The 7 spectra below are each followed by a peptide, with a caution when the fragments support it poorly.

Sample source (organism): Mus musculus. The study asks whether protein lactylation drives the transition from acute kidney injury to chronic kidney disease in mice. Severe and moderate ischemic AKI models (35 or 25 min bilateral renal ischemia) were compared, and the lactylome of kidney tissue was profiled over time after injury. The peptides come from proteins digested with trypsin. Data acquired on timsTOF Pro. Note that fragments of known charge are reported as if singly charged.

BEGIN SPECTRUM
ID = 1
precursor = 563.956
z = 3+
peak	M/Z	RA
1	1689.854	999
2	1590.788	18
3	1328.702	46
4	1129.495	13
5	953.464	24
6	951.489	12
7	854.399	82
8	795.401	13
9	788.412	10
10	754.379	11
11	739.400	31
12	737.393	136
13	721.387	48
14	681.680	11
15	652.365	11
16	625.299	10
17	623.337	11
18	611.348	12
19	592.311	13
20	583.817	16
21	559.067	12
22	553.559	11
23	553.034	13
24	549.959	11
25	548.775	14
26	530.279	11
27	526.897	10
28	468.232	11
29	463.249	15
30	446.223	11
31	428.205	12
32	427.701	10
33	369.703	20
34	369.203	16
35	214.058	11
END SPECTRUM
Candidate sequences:
  TM[Oxidation]IYK[hydroxyisobutyryl]DVPENLHK (unlikely, 30%)
Neutral mass: 1688.846 Da
Fragment ions: {"y6^2+": 369.203, "b6^2+": 427.701, "b7-H2O^2+": 468.232, "y11^2+": 721.387, "y6": 737.393, "b6": 854.399, "y8": 951.489, "b7": 953.464, "precursor": 1689.854}

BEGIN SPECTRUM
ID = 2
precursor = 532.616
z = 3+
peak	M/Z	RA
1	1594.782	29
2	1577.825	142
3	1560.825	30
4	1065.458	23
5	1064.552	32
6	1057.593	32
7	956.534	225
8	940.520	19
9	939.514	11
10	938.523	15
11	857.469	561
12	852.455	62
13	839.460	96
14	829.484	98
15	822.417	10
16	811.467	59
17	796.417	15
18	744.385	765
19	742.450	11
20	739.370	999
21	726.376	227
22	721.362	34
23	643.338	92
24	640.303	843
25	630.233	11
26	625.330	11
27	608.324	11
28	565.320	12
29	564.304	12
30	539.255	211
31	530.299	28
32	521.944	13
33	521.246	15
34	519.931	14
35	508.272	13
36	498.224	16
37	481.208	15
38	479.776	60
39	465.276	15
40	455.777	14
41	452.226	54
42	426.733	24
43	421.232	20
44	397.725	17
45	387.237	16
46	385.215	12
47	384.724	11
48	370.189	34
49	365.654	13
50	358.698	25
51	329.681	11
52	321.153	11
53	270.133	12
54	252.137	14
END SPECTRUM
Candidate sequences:
  KGEK[hydroxyisobutyryl]NTIVTSYNR (likely, 70%)
  K[hydroxyisobutyryl]GEKNTIVTSYNR (unlikely, 20%)
Neutral mass: 1594.826 Da
Fragment ions for the leading candidate: {"y4^2+": 270.133, "y6^2+": 370.189, "y7^2+": 426.733, "y3": 452.226, "y4-H2O": 521.246, "y4": 539.255, "b10-NH3^2+": 564.304, "b5-H2O": 625.330, "y5": 640.303, "b5": 643.338, "y6-H2O": 721.362, "b6-H2O": 726.376, "y6": 739.370, "b6": 744.385, "b7-H2O": 839.460, "y7": 852.455, "b7": 857.469, "b8-H2O": 938.523, "b8-NH3": 939.514, "b8": 956.534, "b9": 1057.593}

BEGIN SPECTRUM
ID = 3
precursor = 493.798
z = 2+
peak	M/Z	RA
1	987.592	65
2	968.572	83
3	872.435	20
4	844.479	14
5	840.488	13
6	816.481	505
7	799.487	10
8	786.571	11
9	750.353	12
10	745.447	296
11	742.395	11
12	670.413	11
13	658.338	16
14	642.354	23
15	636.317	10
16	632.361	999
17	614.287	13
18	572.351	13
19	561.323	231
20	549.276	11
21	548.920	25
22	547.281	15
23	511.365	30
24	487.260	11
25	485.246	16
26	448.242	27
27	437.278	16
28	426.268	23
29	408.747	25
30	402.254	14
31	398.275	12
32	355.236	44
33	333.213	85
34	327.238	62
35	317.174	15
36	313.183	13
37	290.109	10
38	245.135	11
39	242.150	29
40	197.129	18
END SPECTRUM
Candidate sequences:
  GLAIALDK[Carboxymethyl]K (likely, 75%)
Neutral mass: 985.581 Da
Fragment ions: {"b3": 242.150, "a4": 327.238, "y2": 333.213, "b4": 355.236, "a5": 398.275, "y7^2+": 408.747, "b5": 426.268, "y3": 448.242, "y4": 561.323, "y5": 632.361, "y6": 745.447, "y7": 816.481, "b8": 840.488}

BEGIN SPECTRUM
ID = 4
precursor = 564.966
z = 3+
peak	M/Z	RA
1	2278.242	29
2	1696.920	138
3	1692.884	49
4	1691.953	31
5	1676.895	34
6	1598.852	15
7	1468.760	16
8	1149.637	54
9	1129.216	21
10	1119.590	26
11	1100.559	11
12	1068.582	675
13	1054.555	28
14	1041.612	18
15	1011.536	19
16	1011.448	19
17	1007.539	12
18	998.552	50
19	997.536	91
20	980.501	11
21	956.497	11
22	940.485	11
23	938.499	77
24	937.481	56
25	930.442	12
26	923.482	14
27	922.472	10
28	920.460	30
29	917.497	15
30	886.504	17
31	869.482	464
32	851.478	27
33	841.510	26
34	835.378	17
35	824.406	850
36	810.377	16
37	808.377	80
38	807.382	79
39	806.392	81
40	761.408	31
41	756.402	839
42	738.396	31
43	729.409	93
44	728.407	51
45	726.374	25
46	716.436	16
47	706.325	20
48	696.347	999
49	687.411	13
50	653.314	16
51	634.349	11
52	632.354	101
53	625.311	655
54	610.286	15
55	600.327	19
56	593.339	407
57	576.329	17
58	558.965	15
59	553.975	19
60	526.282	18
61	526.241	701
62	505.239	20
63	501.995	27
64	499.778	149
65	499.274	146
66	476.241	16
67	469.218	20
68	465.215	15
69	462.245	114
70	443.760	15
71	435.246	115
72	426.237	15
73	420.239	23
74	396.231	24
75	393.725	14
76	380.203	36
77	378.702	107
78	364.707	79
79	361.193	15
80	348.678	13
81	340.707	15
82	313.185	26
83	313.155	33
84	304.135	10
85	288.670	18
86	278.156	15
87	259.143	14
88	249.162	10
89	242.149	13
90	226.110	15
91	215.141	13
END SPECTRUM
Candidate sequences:
  HIQK[hydroxyisobutyryl]YLQAVGM[Oxidation]FR (probable, 90%)
PTMs: hydroxyisobutyrylation on K4 and oxidation on M11 | Explained intensity: 81% | Neutral mass: 1691.876 Da
Fragment ions: {"int IQ": 242.149, "y5^2+": 313.155, "int LQA": 313.185, "y6^2+": 348.678, "b3-H2O": 361.193, "b5^2+": 378.702, "b6-H2O^2+": 426.237, "b6^2+": 435.246, "y4-CH4SO": 462.245, "y3": 469.218, "b7^2+": 499.274, "b7^2+ 13C": 499.778, "y4": 526.241, "b8-NH3^2+": 526.282, "precursor-H2O^3+": 558.965, "b4": 593.339, "y5": 625.311, "y6": 696.347, "a5": 728.407, "b5-H2O": 738.396, "b5": 756.402, "y7-NH3": 807.382, "y7": 824.406, "b6-H2O": 851.478, "b6": 869.482, "y8-NH3": 920.460, "y8": 937.481, "b7-NH3": 980.501, "b7": 997.536, "b8": 1068.582, "y9": 1100.559, "b9-H2O": 1149.637, "precursor": 1692.884}

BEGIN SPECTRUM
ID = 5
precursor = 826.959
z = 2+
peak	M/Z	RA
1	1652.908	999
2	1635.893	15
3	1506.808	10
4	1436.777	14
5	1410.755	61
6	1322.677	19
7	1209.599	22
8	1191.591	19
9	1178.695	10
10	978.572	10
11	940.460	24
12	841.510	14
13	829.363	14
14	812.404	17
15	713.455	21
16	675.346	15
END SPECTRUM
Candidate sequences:
  AFGQAK[Lactyl]HQPTAIIAK (possible, 40%)
Neutral mass: 1651.903 Da
Fragment ions: {"b6": 675.346, "y7": 713.455, "b7": 812.404, "y8": 841.510, "b8": 940.460, "y9": 978.572, "y10": 1178.695, "b11-H2O": 1191.591, "b11": 1209.599, "b12": 1322.677, "b14": 1506.808, "precursor": 1652.908}

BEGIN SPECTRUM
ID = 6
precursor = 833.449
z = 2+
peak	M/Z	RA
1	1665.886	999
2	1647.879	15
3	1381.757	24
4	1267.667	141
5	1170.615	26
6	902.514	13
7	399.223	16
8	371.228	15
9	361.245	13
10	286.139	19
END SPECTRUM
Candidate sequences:
  AVDIPHMDIEALK[hydroxyisobutyryl]K (unlikely, 35%)
Neutral mass: 1664.883 Da
Fragment ions: {"b3": 286.139, "y2": 361.245, "a4": 371.228, "b4": 399.223, "y7": 902.514, "y9": 1170.615, "y10": 1267.667, "precursor": 1665.886}

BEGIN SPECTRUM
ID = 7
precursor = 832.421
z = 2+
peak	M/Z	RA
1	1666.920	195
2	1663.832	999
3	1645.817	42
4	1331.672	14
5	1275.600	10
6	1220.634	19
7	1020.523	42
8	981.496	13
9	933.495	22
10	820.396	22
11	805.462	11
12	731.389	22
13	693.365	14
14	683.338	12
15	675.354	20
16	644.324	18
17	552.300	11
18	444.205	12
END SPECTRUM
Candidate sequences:
  DSIQK[Lactyl]SLHMYLEK (possible, 40%)
Neutral mass: 1662.827 Da
Fragment ions: {"b4": 444.205, "y4": 552.300, "b5": 644.324, "y5": 683.338, "y11^2+": 731.389, "y6": 820.396, "y7": 933.495, "b8": 981.496, "y8": 1020.523, "y9": 1220.634, "b10": 1275.600, "y10-NH3": 1331.672, "precursor": 1663.832}